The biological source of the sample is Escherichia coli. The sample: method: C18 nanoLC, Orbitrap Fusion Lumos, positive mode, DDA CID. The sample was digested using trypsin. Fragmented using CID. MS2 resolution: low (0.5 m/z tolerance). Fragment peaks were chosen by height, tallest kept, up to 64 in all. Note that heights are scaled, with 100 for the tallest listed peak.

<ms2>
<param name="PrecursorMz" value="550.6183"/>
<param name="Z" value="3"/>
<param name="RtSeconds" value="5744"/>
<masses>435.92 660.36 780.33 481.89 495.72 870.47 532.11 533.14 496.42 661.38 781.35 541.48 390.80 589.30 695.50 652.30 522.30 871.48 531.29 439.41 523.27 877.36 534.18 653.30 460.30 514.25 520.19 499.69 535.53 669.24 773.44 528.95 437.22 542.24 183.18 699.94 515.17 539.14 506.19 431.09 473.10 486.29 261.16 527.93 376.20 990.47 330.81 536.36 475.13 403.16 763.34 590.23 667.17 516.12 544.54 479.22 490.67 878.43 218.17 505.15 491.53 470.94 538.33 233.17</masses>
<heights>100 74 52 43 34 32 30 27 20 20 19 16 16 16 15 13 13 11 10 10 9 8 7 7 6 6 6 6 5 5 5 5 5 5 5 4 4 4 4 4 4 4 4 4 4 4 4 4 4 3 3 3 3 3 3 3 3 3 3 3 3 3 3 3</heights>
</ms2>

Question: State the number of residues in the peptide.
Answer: A total of 14 residues.

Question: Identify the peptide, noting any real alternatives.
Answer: FLDFEQPIAELEAK
Conf.: firm, 99%

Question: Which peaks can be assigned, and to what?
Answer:
| m/z | ion |
|---|---|
| 435.92 | y8 2+ |
| 660.36 | y6 |
| 780.33 | b6 |
| 495.72 | b8 2+ |
| 870.47 | y8 |
| 661.38 | y6 iso1 |
| 781.35 | b6 iso1 |
| 390.80 | b6 2+ |
| 589.30 | y5 |
| 695.50 | y12 2+ |
| 652.30 | b5 |
| 522.30 | b9-H2O 2+ |
| 871.48 | y8 iso1 |
| 531.29 | b9 2+ |
| 439.41 | b7 2+ |
| 877.36 | b7 |
| 460.30 | y4 |
| 499.69 | y9 2+ |
| 773.44 | y7 |
| 261.16 | b2 |
| 376.20 | b3 |
| 990.47 | b8 |
| 763.34 | b6-NH3 |
| 590.23 | y5 iso1 |
| 878.43 | b7 iso1 |
| 218.17 | y2 |
| 233.17 | a2 |

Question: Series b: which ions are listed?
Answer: b2, b3, b5, b6, b7, b8 and b9.

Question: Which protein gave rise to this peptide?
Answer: Acetyl-coenzyme A carboxylase carboxyl transferase subunit alpha (accA, P0ABD6), residues 5 to 18.

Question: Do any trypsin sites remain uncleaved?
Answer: None present.